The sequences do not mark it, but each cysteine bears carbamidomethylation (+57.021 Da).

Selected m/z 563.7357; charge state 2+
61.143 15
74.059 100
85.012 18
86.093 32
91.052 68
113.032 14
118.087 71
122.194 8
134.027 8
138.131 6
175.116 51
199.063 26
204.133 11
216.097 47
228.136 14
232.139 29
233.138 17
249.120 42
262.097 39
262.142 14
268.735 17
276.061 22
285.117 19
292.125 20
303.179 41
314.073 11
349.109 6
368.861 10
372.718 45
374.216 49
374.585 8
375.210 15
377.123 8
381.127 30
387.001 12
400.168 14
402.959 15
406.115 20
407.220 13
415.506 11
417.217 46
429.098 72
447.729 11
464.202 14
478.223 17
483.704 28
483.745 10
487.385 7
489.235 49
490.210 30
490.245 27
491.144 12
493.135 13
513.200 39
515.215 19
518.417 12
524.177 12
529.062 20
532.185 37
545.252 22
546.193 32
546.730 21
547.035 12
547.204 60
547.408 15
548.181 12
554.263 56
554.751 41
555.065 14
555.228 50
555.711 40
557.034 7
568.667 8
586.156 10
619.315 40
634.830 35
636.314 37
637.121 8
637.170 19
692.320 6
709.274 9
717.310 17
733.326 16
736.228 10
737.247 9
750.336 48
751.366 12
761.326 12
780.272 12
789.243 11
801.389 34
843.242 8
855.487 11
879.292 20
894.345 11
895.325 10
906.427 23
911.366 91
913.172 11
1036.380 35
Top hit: TNCN(deam)FDAAGR
Confidence in the match: 99%
PTMs: deamidation on N4
Formula: C44H67N15O18S
Mass error: +5.3 ppm
Explained intensity: 26%
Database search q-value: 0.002
Protein: Osmotin (V5XVK5)
Residues: 62-71
Precursor neutral mass: 1125.457 Da
Order not shown by the fragments: C3-N4
Fragment matches: 175.116 (y1) | 232.139 (y2) | 303.179 (y3) | 374.216 (y4) | 489.235 (y5) | 636.314 (y6) | 911.366 (y8) | 513.200 (y9 2+) | 216.097 (b2) | 895.325 (b8) | 733.326 (y7-H2O) | 894.345 (y8-NH3) | 736.228 (b6-NH3) | 74.059 (a1) | 555.228 (prec-NH3 2+)

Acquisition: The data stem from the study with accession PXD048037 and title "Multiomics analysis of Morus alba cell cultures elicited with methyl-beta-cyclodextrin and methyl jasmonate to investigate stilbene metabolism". The sample comes from Morus alba. Recorded for this sample: material: suspension culture cells; extract: total protein, phenol extraction, tryptic digest; time: 24 h. The digestion used trypsin. Instrument: 6550 iFunnel Q-TOF LC/MS (fragmentation by CID).